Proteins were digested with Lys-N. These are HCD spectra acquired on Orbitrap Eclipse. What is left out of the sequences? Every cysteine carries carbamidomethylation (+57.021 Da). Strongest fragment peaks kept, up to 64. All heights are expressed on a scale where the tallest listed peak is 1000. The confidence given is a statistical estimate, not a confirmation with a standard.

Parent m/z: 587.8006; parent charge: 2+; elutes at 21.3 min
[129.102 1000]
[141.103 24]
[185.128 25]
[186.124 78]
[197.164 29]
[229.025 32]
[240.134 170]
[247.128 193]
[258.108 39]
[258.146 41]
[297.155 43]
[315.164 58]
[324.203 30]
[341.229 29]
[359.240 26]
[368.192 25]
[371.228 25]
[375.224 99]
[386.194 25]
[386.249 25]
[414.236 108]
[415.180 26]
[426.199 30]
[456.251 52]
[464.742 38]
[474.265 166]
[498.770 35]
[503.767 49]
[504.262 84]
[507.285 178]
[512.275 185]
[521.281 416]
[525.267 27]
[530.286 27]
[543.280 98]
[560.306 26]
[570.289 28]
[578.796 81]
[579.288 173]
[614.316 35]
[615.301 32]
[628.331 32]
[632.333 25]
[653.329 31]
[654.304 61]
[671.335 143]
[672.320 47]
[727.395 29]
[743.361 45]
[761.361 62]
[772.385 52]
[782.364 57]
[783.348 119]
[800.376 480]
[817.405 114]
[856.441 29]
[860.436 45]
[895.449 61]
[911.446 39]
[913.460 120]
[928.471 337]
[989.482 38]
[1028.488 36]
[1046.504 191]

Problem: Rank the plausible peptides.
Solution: KGEVEQEKLD [confident, 99%]

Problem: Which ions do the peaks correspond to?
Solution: b2 = 186.124 | EK-18 internal = 240.134 | y2 = 247.128 | EQ internal = 258.108 | EK internal = 258.146 | b3-18 = 297.155 | b3 = 315.164 | EKL internal = 371.228 | y3 = 375.224 | b4 = 414.236 | GEVE internal = 415.180 | b8^2 = 464.742 | y4 = 504.262 | b9-18^2 = 512.275 | b9^2 = 521.281 | b5-18 = 525.267 | b5 = 543.280 | precursor-18^2 = 578.796 | precursor-17^2 = 579.288 | y5-18 = 614.316 | y5-17 = 615.301 | y5 = 632.333 | b6-18 = 653.329 | b6-17 = 654.304 | b6 = 671.335 | y6-18 = 743.361 | y6 = 761.361 | a7 = 772.385 | b7-18 = 782.364 | b7-17 = 783.348 | b7 = 800.376 | y7 = 860.436 | b8-17 = 911.446 | b8 = 928.471 | y8 = 989.482 | y9-18 = 1028.488 | y9 = 1046.504

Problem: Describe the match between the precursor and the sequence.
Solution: A theoretical m/z of 587.8011 puts the error at -0.9 ppm.